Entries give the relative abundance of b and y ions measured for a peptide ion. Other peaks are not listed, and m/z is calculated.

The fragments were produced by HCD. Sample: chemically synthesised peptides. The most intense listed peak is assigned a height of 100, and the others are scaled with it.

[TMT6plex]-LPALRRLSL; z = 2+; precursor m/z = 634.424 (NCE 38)
219.1339 4 y(2)
343.2543 100 b(1)
390.7683 4 b(5)^2
440.3070 2 b(2)
463.3007 24 y(8)^2
468.8188 18 b(6)^2
488.3191 18 y(4)
511.3441 12 b(3)
525.3609 6 b(7)^2
568.8769 24 b(8)^2
624.4282 8 b(4)
644.4202 4 y(5)
780.5293 4 b(5)
925.5942 45 y(8)

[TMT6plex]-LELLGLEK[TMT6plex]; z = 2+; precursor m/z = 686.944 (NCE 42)
343.2543 38 b(1)
376.2757 37 y(1)
472.2969 100 b(2)
505.3183 24 y(2)
585.3809 51 b(3)
618.4024 11 y(3)
675.4238 41 y(4)
698.4650 25 b(4)
755.4865 27 b(5)
788.5079 22 y(5)
868.5705 10 b(6)
901.5920 12 y(6)
997.6131 8 b(7)
1030.6345 9 y(7)

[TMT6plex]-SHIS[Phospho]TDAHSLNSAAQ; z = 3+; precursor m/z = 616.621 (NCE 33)
147.0764 100 y(1)
218.1135 51 y(2)
289.1506 2 y(3)
317.2022 2 b(1)
454.2611 9 b(2)
475.7127 3 b(6)^2
511.2313 8 b(7)^2
567.3452 5 b(3)
579.7607 10 b(8)^2
623.2767 11 b(9)^2
679.8188 5 b(10)^2
736.8403 24 b(11)^2
780.3563 14 b(12)^2
815.8748 12 b(13)^2
851.3934 11 b(14)^2
950.4182 3 b(6)
1021.4553 3 b(7)

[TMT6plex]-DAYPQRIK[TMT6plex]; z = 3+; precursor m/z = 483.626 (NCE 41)
345.1971 32 b(1)
376.2757 48 y(1)
416.2343 71 b(2)
435.7898 11 y(5)^2
480.7587 14 b(6)^2
489.3598 34 y(2)
517.3214 6 y(6)^2
552.8400 32 y(7)^2
579.2976 100 b(3)
804.4089 6 b(5)
870.5723 10 y(5)

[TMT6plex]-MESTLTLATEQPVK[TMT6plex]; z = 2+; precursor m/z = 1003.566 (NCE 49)
361.2107 85 b(1)
376.2757 94 y(1)
475.3441 18 y(2)
490.2533 100 b(2)
572.3969 50 y(3)
577.2853 67 b(3)
678.3330 79 b(4)
791.4171 36 b(5)
892.4647 25 b(6)
1005.5488 6 b(7)

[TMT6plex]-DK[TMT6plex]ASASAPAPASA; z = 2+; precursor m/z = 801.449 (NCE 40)
177.0870 23 y(2)
248.1241 12 y(3)
345.1768 70 y(4)
416.2140 5 y(5)
509.8003 96 b(6)^2
513.2667 5 y(6)
545.3188 100 b(7)^2
593.8452 24 b(8)^2
629.3638 32 b(9)^2
677.8902 1 b(10)^2
702.4550 11 b(2)
713.4088 1 b(11)^2
773.4922 10 b(3)
860.5242 11 b(4)
931.5613 16 b(5)
1018.5933 28 b(6)
1089.6305 23 b(7)
1186.6832 4 b(8)
1257.7203 7 b(9)

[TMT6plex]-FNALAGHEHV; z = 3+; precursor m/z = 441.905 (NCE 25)
118.0863 4 y(1)
255.1452 9 y(2)
261.1270 5 y(4)^2
289.6377 10 y(5)^2
325.1562 16 y(6)^2
377.2386 4 b(1)
381.6983 5 y(7)^2
384.1878 5 y(3)
417.2169 2 y(8)^2
470.7637 3 b(7)^2
491.2816 29 b(2)
521.2466 6 y(4)
535.2850 5 b(8)^2
562.3187 100 b(3)
578.2681 27 y(5)
603.8145 14 b(9)^2
649.3052 54 y(6)
675.4027 19 b(4)
746.4398 3 b(5)
762.3893 4 y(7)
803.4613 3 b(6)
1069.5629 2 b(8)

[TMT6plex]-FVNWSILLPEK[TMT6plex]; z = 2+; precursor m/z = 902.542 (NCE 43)
376.2757 63 y(1)
377.2386 100 b(1)
476.3070 43 b(2)
505.3183 10 y(2)
590.3500 56 b(3)
602.3711 100 y(3)
715.4551 18 y(4)
776.4293 21 b(4)
828.5392 5 y(5)
863.4613 37 b(5)
976.5453 15 b(6)
1028.6553 3 y(7)
1089.6294 11 b(7)
1202.7135 2 b(8)